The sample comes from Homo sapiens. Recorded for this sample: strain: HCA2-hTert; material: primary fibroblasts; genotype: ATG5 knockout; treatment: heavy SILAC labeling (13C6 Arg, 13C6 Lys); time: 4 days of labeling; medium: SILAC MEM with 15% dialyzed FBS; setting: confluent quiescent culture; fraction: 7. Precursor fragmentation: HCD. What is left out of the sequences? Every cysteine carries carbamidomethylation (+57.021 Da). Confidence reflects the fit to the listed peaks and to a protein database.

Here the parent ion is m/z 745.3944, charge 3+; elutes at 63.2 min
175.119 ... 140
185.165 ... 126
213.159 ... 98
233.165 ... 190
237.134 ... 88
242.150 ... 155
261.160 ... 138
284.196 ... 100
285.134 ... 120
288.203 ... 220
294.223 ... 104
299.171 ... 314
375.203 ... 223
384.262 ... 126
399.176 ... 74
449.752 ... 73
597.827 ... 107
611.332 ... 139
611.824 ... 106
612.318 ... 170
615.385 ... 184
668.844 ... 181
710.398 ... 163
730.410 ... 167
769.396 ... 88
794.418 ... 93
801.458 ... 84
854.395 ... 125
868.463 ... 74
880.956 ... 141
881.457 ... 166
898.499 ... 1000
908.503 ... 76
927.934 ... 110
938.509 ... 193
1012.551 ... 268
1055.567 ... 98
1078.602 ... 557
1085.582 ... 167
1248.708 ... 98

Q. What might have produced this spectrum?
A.
  IFNVHVIDFHNPADVVEIR (confidence 99%)

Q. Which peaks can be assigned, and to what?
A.
175.119	y1
185.165	internal-VI-CO
213.159	internal-VI
233.165	a2
237.134	internal-VH
261.160	b2
285.134	internal-FH
288.203	y2
375.203	b3
399.176	internal-FHN
449.752	y8++
611.332	b5
611.824	b10++
615.385	y5
668.844	b11++
710.398	b6
730.410	y6
880.956	y15++
881.457	y15++ M+1
898.499	y8
938.509	b8
1012.551	y9
1085.582	b9